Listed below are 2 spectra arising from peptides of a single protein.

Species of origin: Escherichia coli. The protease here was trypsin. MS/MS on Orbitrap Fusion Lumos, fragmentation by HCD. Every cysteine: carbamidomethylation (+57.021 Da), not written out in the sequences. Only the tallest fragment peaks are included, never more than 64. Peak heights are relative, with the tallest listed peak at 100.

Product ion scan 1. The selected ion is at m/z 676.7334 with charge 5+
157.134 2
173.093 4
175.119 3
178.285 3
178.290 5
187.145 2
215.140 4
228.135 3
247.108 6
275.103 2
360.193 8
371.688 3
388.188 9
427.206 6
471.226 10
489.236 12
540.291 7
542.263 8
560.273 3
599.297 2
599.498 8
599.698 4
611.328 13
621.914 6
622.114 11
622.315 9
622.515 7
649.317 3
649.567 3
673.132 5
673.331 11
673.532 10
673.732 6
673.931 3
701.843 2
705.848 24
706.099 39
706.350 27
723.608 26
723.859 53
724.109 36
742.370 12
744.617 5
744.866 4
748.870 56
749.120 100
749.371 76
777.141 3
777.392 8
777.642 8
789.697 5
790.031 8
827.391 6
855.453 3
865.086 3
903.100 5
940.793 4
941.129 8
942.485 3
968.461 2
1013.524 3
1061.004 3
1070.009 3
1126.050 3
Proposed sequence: [Gln->pyro-Glu]-QYITALNIIHYMHDKYSYEASLMALHDR (99%)
Peak identities: 175.119 = y1 | 247.108 = a2 | 275.103 = b2 | 360.193 = a3 | 371.688 = y6(2+) | 388.188 = b3 | 427.206 = y3 | 471.226 = b4-18 | 489.236 = b4 | 540.291 = y4 | 542.263 = b5-18 | 560.273 = b5 | 599.297 = y25(5+) | 599.498 = y25(5+) iso1 | 599.698 = y25(5+) iso2 | 611.328 = y5 | 621.914 = y26(5+) | 622.114 = y26(5+) iso1 | 622.315 = y26(5+) iso2 | 622.515 = y26(5+) iso3 | 673.132 = precursor-18(5+) | 673.331 = precursor-17(5+) | 673.532 = precursor-17(5+) iso1 | 673.732 = precursor-17(5+) iso2 | 673.931 = precursor-17(5+) iso3 | 742.370 = y6 | 827.391 = y20(3+) | 855.453 = y7 | 865.086 = y21(3+) | 903.100 = y22(3+) | 940.793 = y23(3+) | 941.129 = y23(3+) iso1 | 942.485 = y8 | 968.461 = y16(2+) | 1013.524 = y9

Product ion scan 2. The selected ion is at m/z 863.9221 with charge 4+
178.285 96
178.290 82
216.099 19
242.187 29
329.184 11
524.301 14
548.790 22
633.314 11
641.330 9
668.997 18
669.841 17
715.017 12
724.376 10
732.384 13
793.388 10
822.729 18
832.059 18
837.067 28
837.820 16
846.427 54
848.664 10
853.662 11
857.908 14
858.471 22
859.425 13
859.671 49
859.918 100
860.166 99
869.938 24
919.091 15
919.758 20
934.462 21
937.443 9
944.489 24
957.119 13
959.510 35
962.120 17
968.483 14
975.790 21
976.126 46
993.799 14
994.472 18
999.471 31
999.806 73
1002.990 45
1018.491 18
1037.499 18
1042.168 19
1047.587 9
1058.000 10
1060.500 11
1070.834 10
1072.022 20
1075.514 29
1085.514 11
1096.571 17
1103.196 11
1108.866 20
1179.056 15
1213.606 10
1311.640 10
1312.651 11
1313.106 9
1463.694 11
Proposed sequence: KTNLAGLMDGYFHHEASIEGGQHLNVNVMNR (99%)
Peak identities: 329.184 = internal TNL | 548.790 = y9(2+) | 633.314 = y5 | 641.330 = y11(2+) | 668.997 = y18(3+) | 669.841 = y12(2+) | 732.384 = y6 | 793.388 = b14(2+) | 832.059 = b23(3+) | 837.067 = y22(3+) | 846.427 = y7 | 857.908 = b15(2+) | 859.425 = precursor-18(4+) | 859.671 = precursor-17(4+) | 859.918 = precursor-17(4+) iso1 | 860.166 = precursor-17(4+) iso2 | 869.938 = y16(2+) | 919.091 = y24(3+) | 934.462 = y17(2+) | 944.489 = b9 | 959.510 = y8 | 975.790 = y26(3+) | 976.126 = y26(3+) iso1 | 994.472 = y18-17(2+) | 999.471 = y27(3+) | 999.806 = y27(3+) iso1 | 1002.990 = y18(2+) | 1058.000 = b19(2+) | 1096.571 = y9 | 1108.866 = y30(3+) | 1179.056 = b22(2+) | 1311.640 = b12 | 1312.651 = b12 iso1

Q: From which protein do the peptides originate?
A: Formate acetyltransferase 1 (pflB, P09373).

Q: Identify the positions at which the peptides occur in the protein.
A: QYITALNIIHYMHDKYSYEASLMALHDR (490-517), KTNLAGLMDGYFHHEASIEGGQHLNVNVMNR (683-713).

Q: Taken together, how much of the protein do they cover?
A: Covered: 59 of 760 residues = 8%.